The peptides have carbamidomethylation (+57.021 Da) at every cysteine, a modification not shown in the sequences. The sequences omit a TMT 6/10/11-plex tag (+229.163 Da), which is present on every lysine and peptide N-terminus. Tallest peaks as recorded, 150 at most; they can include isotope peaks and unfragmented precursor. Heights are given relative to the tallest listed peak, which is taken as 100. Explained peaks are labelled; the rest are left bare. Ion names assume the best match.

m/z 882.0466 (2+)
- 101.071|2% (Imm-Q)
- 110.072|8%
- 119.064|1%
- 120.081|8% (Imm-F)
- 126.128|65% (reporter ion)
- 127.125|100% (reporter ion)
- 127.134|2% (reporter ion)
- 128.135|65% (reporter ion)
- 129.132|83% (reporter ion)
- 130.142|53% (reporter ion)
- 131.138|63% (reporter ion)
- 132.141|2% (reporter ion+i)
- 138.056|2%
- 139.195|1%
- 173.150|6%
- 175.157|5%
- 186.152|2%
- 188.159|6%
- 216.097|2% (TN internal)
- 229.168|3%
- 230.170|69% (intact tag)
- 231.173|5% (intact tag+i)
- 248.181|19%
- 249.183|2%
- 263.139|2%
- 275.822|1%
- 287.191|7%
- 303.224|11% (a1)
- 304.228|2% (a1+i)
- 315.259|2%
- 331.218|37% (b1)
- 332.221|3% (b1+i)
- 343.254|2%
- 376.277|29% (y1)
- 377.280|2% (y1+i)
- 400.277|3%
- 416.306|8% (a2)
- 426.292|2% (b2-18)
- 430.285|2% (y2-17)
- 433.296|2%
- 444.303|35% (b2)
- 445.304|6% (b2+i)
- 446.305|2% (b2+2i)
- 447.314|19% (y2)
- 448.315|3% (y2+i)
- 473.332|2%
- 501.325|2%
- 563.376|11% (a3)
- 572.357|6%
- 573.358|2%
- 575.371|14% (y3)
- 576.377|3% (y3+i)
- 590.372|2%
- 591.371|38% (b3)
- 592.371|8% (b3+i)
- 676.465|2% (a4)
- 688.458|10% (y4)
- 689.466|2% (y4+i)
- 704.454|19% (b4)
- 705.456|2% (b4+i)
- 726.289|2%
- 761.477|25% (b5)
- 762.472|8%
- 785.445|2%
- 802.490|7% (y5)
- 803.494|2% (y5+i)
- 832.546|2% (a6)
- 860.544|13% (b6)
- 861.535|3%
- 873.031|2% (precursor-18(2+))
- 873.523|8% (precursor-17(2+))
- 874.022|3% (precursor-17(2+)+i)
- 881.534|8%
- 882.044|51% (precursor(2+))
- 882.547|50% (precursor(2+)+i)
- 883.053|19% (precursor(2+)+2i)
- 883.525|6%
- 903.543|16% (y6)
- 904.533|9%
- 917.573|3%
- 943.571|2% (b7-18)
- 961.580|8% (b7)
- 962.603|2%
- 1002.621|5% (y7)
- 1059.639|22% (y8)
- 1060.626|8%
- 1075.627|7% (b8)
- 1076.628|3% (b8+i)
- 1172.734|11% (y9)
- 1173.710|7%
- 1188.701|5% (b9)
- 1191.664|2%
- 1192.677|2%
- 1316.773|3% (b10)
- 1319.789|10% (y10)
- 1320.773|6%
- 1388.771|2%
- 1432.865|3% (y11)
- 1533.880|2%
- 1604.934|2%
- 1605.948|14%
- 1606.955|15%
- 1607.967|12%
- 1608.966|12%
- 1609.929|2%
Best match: TLFLGVTNLQAK
P(correct): 99%
Mods: only the fixed ones; Explained intensity: 83%; Backbone bonds with an ion: 11 of 11; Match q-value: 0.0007; Protein match: Collagen alpha-1(XIV) chain (COL14A1, Q05707); Residues whose order the peaks leave open: none

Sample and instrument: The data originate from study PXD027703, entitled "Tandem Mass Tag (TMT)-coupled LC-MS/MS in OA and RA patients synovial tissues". Sampled organism(s): Homo sapiens. Recorded for this sample: run type: fraction series; material: synovial tissue; mixed groups: rheumatoid arthritis pools and osteoarthritis pools; extract: high pH reversed-phase peptide fraction. The proteins underwent trypsin digestion. For these measurements the instrument was Q Exactive and fragmentation was done by HCD.